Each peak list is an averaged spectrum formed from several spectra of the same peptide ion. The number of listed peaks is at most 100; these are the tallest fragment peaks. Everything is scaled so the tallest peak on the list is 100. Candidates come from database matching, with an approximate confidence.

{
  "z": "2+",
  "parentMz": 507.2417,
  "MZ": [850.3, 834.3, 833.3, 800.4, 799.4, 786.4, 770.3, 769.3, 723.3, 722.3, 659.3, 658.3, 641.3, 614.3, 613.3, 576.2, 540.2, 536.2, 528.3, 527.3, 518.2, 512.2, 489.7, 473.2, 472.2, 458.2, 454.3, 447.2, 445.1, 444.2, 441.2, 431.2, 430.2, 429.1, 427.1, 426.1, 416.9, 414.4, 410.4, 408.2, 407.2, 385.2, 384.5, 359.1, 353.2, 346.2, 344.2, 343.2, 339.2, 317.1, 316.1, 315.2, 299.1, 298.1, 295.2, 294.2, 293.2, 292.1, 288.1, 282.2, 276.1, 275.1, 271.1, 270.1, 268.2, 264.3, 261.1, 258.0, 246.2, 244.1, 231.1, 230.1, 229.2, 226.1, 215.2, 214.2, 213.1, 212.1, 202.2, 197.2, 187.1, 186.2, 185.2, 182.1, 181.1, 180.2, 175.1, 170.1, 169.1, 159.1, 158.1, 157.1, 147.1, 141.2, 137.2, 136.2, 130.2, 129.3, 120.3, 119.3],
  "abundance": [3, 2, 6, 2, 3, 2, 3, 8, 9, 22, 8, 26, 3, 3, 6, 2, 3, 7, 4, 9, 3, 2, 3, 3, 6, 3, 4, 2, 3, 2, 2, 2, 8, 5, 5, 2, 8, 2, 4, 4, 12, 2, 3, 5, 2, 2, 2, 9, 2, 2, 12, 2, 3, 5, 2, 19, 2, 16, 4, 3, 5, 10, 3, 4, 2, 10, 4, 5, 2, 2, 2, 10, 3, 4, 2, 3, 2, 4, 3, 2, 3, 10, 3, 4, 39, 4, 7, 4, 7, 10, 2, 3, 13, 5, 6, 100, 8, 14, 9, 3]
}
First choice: YQWEIM[+15.9949]K
ID confidence: very strong, 99%
Other contenders: none in contention
PTMs: oxidation on M6; Bond coverage: 5 of 6
Marked peaks: y1 (147.1), immonium W (159.1), b2-NH3 (275.1), b2 (292.1), y2 (294.2), y3 (407.2), y3 isotope (408.2), y4-H2O (518.2), y4 (536.2), y5 (722.3), y5 isotope (723.3), y6-NH3 (833.3), y6-NH3 isotope (834.3)

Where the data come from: The sample was sourced from Zea mays. MS2 fragmentation method: HCD. Low-resolution MS/MS; allow 0.5 m/z on fragment masses.